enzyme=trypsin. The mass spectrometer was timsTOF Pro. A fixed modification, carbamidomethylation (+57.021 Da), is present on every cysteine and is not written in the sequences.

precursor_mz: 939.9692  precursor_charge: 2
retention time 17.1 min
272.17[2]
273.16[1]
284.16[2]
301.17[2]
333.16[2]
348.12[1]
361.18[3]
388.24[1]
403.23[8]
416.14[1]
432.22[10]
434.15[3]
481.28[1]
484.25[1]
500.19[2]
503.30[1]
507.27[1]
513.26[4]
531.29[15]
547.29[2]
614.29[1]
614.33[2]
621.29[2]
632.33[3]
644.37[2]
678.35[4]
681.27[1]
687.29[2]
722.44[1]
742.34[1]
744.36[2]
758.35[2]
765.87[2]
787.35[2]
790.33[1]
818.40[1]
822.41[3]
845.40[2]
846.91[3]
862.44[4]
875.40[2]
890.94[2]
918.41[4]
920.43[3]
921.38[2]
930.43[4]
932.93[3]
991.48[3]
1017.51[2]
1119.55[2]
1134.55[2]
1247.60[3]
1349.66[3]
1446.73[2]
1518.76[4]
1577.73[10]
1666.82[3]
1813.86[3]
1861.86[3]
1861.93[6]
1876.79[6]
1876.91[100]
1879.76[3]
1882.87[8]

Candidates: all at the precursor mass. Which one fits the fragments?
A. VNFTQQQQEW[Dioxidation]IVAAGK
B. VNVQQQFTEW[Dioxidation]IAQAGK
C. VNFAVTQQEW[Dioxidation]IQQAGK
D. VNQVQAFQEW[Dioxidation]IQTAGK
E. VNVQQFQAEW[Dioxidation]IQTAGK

C, VNFAVTQQEW[Dioxidation]IQQAGK. Matched ions (b and y): 2 for A, 1 for B, 12 for C, 0 for D and 0 for E.

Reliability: very likely
Peak labels:
333.16,int(NFA)
361.18,b3
403.23,y4
432.22,b4
503.30,a5
531.29,b5
614.33,b6-H2O
632.33,b6
644.37,y6
845.40,y7-NH3
862.44,y7
991.48,y8
1017.51,b9
1119.55,y9
1247.60,y10
1518.76,y13